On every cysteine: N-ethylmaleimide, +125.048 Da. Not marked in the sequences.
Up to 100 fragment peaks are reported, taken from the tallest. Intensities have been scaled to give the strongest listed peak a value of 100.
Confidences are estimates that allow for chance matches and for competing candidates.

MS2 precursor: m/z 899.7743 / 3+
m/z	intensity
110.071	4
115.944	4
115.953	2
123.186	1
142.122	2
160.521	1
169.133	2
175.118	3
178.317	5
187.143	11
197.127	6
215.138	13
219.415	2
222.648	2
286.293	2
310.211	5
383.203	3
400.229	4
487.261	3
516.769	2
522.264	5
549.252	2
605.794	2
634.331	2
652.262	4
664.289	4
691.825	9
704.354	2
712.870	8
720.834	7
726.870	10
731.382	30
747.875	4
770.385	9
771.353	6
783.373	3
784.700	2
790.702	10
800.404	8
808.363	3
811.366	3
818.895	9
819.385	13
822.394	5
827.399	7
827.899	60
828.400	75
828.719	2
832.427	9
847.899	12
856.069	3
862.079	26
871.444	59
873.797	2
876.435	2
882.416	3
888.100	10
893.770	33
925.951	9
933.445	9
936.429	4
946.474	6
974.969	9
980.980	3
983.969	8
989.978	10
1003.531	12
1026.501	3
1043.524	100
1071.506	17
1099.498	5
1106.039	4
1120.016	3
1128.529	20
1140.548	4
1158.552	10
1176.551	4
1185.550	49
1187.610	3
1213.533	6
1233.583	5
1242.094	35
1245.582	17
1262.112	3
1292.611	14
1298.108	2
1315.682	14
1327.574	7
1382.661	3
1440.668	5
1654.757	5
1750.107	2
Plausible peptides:
  ITINNYQRPSQHSDPNTPFSPQR (0.99)
Mods: none; Elemental formula: C116H177N37O38; Calculated monoisotopic mass: 2696.3055 Da; Explained intensity: 77%; Bond coverage: 20 of 22; Order not fixed by the main ion series: P9-S10, P21-Q22
Assigned peaks: 1043.524 = y9, 828.400 = y21+++, 827.899 = b14++, 1185.550 = y20++, 1242.094 = y21++, 893.770 = precursor-H2O+++, 731.382 = y6, 862.079 = y22+++, 1128.529 = y19++, 1245.582 = y11, 1071.506 = y18++, 1315.682 = b11, 1292.611 = y22++, 215.138 = b2, 819.385 = b14-NH3++, 1003.531 = b8, 847.899 = y15++, 187.143 = a2, 790.702 = y20+++, 989.978 = y17++, 726.870 = b12++, 1158.552 = y10, 691.825 = y12++, 818.895 = b14-H2O++, 770.385 = b13++, 832.427 = y7, 925.951 = y16++, 974.969 = b17-H2O++, 933.445 = b16++, 983.969 = b17++, 946.474 = y8, 197.127 = b2-H2O, 522.264 = y9++, 310.211 = b3-H2O, 1233.583 = y21-NH3++, 400.229 = y3, 110.071 = Imm-H, 1176.551 = y20-H2O++, 1140.548 = y10-H2O, 1106.039 = b19++, 1120.016 = y19-NH3++, 1026.501 = y9-NH3, 1187.610 = b10, 1262.112 = b22++, 175.118 = y1, 487.261 = y4, 383.203 = y3-NH3, 980.980 = y17-H2O++, 634.331 = y5

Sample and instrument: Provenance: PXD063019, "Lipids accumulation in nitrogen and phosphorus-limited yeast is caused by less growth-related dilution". The study's record names Yarrowia lipolytica and Rhodotorula toruloides. Sample conditions: strain: IFO0880; material: cells; method: label-free data-dependent acquisition, Orbitrap Fusion Lumos. Proteins were cut into peptides with trypsin. Fragmentation by HCD.